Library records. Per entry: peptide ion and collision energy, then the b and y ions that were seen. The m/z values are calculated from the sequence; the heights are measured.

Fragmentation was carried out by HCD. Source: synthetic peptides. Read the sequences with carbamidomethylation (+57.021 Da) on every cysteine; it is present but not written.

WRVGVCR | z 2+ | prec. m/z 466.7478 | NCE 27
175.119 : 55 <y(1)>
343.188 : 36 <b(2)>
373.708 : 10 <y(6)++>
442.256 : 11 <b(3)>
491.239 : 32 <y(4)>
590.308 : 100 <y(5)>
598.346 : 31 <b(5)>
758.377 : 24 <b(6)>

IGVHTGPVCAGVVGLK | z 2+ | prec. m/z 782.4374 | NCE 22
147.113 : 6 <y(1)>
317.218 : 39 <y(3)>
407.240 : 59 <b(4)>
508.288 : 64 <b(5)>
565.309 : 32 <b(6)>
647.850 : 100 <y(13)++>
652.843 : 10 <b(14)++>
697.385 : 13 <y(14)++>
709.385 : 10 <b(15)++>
725.895 : 21 <y(15)++>
803.444 : 11 <y(8)>
999.566 : 40 <y(10)>
1056.587 : 94 <y(11)>
1148.588 : 10 <b(12)>
1157.635 : 69 <y(12)>
1247.656 : 14 <b(13)>

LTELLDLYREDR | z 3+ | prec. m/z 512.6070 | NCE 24
175.119 : 2 <y(1)>
215.139 : 13 <b(2)>
290.146 : 2 <y(2)>
344.182 : 2 <b(3)>
369.680 : 1 <y(5)++>
426.222 : 6 <y(6)++>
457.266 : 1 <b(4)>
483.736 : 5 <y(7)++>
540.278 : 14 <y(8)++>
596.820 : 23 <y(9)++>
661.341 : 100 <y(10)++>
711.865 : 62 <y(11)++>

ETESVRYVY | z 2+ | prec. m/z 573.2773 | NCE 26
182.081 : 100 <y(1)>
231.098 : 20 <b(2)>
281.150 : 12 <y(2)>
360.140 : 4 <b(3)>
393.711 : 2 <y(6)++>
433.206 : 11 <b(7)++>
447.172 : 2 <b(4)>
458.232 : 3 <y(7)++>
482.740 : 7 <b(8)++>
508.756 : 5 <y(8)++>
600.314 : 53 <y(4)>
699.382 : 24 <y(5)>
702.342 : 8 <b(6)>
786.414 : 68 <y(6)>
865.405 : 25 <b(7)>
915.457 : 73 <y(7)>
964.473 : 46 <b(8)>

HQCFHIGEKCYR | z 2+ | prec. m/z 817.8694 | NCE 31
175.119 : 17 <y(1)>
266.125 : 82 <b(2)>
338.182 : 7 <y(2)>
426.155 : 16 <b(3)>
498.213 : 12 <y(3)>
531.761 : 9 <y(8)++>
573.224 : 22 <b(4)>
605.295 : 7 <y(9)++>
626.308 : 37 <y(4)>
685.311 : 26 <y(10)++>
710.283 : 36 <b(5)>
749.340 : 50 <y(11)++>
755.350 : 13 <y(5)>
812.372 : 100 <y(6)>
823.367 : 26 <b(6)>
880.388 : 3 <b(7)>
925.456 : 50 <y(7)>
1009.431 : 12 <b(8)>
1062.515 : 54 <y(8)>
1137.526 : 3 <b(9)>
1209.583 : 37 <y(9)>
1369.614 : 91 <y(10)>
1497.673 : 11 <y(11)>

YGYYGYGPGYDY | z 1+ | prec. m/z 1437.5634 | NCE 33
182.081 : 2 <y(1)>
221.092 : 7 <b(2)>
297.108 : 9 <y(2)>
384.155 : 22 <b(3)>
460.171 : 8 <y(3)>
517.193 : 3 <y(4)>
547.219 : 2 <b(4)>
604.240 : 8 <b(5)>
614.246 : 100 <y(5)>
671.267 : 70 <y(6)>
767.304 : 2 <b(6)>
834.330 : 9 <y(7)>
891.352 : 4 <y(8)>
978.399 : 3 <b(9)>
1054.415 : 2 <y(9)>
1141.463 : 2 <b(10)>

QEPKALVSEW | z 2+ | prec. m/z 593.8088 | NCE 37
205.097 : 100 <y(1)>
258.108 : 19 <b(2)>
334.140 : 3 <y(2)>
355.161 : 3 <b(3)>
421.172 : 4 <y(3)>
483.256 : 3 <b(4)>
554.293 : 4 <b(5)>
667.377 : 6 <b(6)>
766.446 : 3 <b(7)>
832.456 : 2 <y(7)>
853.478 : 2 <b(8)>
929.509 : 14 <y(8)>
982.520 : 3 <b(9)>

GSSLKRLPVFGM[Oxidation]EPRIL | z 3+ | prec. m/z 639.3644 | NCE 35
132.102 : 5 <y(1)>
145.061 : 10 <b(2)>
232.093 : 6 <b(3)>
237.140 : 6 <b(5)++>
245.186 : 2 <y(2)>
249.674 : 2 <y(4)++>
315.190 : 8 <b(6)++>
345.177 : 2 <b(4)>
371.732 : 7 <b(7)++>
387.713 : 1 <y(6)++>
401.287 : 2 <y(3)>
420.259 : 6 <b(8)++>
469.793 : 14 <b(9)++>
473.272 : 1 <b(5)>
489.758 : 3 <y(8)++>
498.340 : 100 <y(4)>
543.327 : 7 <b(10)++>
571.838 : 3 <b(11)++>
587.818 : 3 <y(10)++>
627.382 : 16 <y(5)>
629.373 : 12 <b(6)>
645.355 : 3 <b(12)++>
709.877 : 5 <b(13)++>
722.411 : 6 <y(12)++>
742.457 : 13 <b(7)>
774.418 : 8 <y(6)>
786.458 : 15 <y(13)++>
831.439 : 28 <y(7)>
839.510 : 2 <b(8)>
843.000 : 8 <y(14)++>
886.516 : 10 <y(15)++>
938.578 : 12 <b(9)>
978.508 : 25 <y(8)>
1077.576 : 3 <y(9)>
1085.647 : 4 <b(10)>
1142.668 : 2 <b(11)>
1174.629 : 2 <y(10)>

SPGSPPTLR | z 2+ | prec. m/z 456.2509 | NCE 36
175.119 : 16 <y(1)>
185.092 : 24 <b(2)>
242.114 : 35 <b(3)>
243.655 : 5 <y(4)++>
288.203 : 3 <y(2)>
292.182 : 24 <y(5)++>
329.146 : 7 <b(4)>
335.698 : 1 <y(6)++>
389.251 : 4 <y(3)>
412.735 : 6 <y(8)++>
426.198 : 1 <b(5)>
486.303 : 43 <y(4)>
583.356 : 100 <y(5)>
670.388 : 24 <y(6)>
727.410 : 79 <y(7)>
737.383 : 2 <b(8)>
824.462 : 3 <y(8)>

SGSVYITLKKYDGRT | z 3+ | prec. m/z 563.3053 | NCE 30
120.066 : 4 <y(1)>
145.061 : 18 <b(2)>
232.093 : 21 <b(3)>
306.143 : 1 <y(5)++>
331.161 : 4 <b(4)>
333.188 : 17 <y(3)>
370.190 : 3 <y(6)++>
434.238 : 5 <y(7)++>
448.215 : 5 <y(4)>
490.780 : 5 <y(8)++>
494.225 : 2 <b(5)>
541.304 : 26 <y(9)++>
597.846 : 32 <y(10)++>
607.309 : 1 <b(6)>
611.278 : 12 <y(5)>
620.850 : 1 <b(11)++>
679.377 : 100 <y(11)++>
708.356 : 1 <b(7)>
728.912 : 24 <y(12)++>
739.373 : 11 <y(6)>
772.428 : 27 <y(13)++>
800.938 : 14 <y(14)++>
867.468 : 5 <y(7)>
980.552 : 2 <y(8)>
1081.600 : 4 <y(9)>
1194.684 : 1 <y(10)>
1357.747 : 1 <y(11)>

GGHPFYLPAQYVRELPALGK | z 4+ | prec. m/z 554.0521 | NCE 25
147.113 : 2 <y(1)>
204.134 : 2 <y(2)>
252.109 : 2 <b(3)>
317.218 : 1 <y(3)>
330.150 : 2 <b(6)++>
386.692 : 7 <b(7)++>
435.219 : 2 <b(8)++>
481.277 : 50 <y(13)+++>
485.308 : 4 <y(5)>
491.806 : 1 <y(9)++>
496.230 : 2 <b(5)>
518.972 : 1 <y(14)+++>
573.338 : 4 <y(10)++>
609.318 : 1 <b(16)+++>
637.367 : 9 <y(11)++>
659.294 : 30 <b(6)>
672.885 : 9 <y(12)++>
700.386 : 3 <y(18)+++>
721.412 : 100 <y(13)++>
772.378 : 17 <b(7)>
777.954 : 2 <y(14)++>
808.404 : 1 <b(14)++>

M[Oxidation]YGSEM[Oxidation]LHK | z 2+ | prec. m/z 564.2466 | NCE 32
147.113 : 25 <y(1)>
272.649 : 1 <y(4)++>
284.172 : 42 <y(2)>
311.106 : 38 <b(2)>
337.171 : 1 <y(5)++>
368.127 : 14 <b(3)>
380.687 : 2 <y(6)++>
397.256 : 11 <y(3)>
409.197 : 8 <y(7)++>
455.159 : 2 <b(4)>
490.729 : 14 <y(8)++>
544.291 : 12 <y(4)>
584.202 : 2 <b(5)>
673.334 : 9 <y(5)>
731.237 : 2 <b(6)>
760.366 : 21 <y(6)>
817.387 : 100 <y(7)>
844.322 : 3 <b(7)>
980.451 : 19 <y(8)>

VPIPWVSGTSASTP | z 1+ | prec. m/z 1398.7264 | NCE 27
197.128 : 5 <b(2)>
310.213 : 5 <b(3)>
407.265 : 5 <b(4)>
593.345 : 40 <b(5)>
692.413 : 63 <b(6)>
707.321 : 7 <y(8)>
779.445 : 26 <b(7)>
806.389 : 6 <y(9)>
836.466 : 10 <b(8)>
937.514 : 27 <b(9)>
1024.546 : 17 <b(10)>
1089.521 : 100 <y(11)>
1095.583 : 45 <b(11)>
1182.615 : 25 <b(12)>
1202.605 : 5 <y(12)>
1283.663 : 45 <b(13)>
1299.658 : 6 <y(13)>

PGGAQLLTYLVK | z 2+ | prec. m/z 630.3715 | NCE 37
147.113 : 100 <y(1)>
155.081 : 61 <b(2)>
212.103 : 97 <b(3)>
246.181 : 71 <y(2)>
283.140 : 77 <b(4)>
359.265 : 30 <y(3)>
411.199 : 60 <b(5)>
522.329 : 33 <y(4)>
524.283 : 50 <b(6)>
623.376 : 43 <y(5)>
637.367 : 29 <b(7)>
736.460 : 37 <y(6)>
738.414 : 30 <b(8)>
849.544 : 33 <y(7)>
901.478 : 23 <b(9)>
977.603 : 13 <y(8)>
1014.562 : 13 <b(10)>
1105.662 : 15 <y(10)>
1162.683 : 38 <y(11)>